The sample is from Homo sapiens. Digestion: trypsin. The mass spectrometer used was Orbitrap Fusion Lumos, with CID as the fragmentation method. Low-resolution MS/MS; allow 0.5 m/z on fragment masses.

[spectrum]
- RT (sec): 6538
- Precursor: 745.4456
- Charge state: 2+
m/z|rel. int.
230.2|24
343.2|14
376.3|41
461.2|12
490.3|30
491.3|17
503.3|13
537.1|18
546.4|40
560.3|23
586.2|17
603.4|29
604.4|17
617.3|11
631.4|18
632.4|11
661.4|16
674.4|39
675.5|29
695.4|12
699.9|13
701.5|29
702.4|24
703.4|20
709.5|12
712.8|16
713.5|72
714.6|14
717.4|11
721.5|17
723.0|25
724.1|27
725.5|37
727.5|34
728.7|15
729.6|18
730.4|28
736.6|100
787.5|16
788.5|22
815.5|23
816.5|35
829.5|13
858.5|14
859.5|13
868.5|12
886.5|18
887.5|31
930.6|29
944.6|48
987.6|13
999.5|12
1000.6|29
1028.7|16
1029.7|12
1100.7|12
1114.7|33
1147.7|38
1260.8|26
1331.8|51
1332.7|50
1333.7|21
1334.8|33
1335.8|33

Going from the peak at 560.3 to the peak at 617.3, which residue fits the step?
The match is glycine (G): gap 57.0, residue mass 57.0.

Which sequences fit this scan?
  (tmt)-C(cam)AVGLVDAVK(tmt) (99%)

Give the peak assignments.
y1	376.3
b2	461.2
y3	546.4
b3	560.3
b4	617.3
y4	661.4
b5	730.4
p-H2O++	736.6
b6	829.5
y7	930.6
b7	944.6
a8	987.6
y8	1029.7
y9	1100.7
b9	1114.7

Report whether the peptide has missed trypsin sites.
No missed cleavages.

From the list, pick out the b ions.
b2, b3, b4, b5, b6, b7 and b9.

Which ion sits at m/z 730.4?
mz=730.4; ion=b5; description=the first 5 residues (CAVGL), charge 1+

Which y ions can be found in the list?
y1, y3, y4, y7, y8 and y9.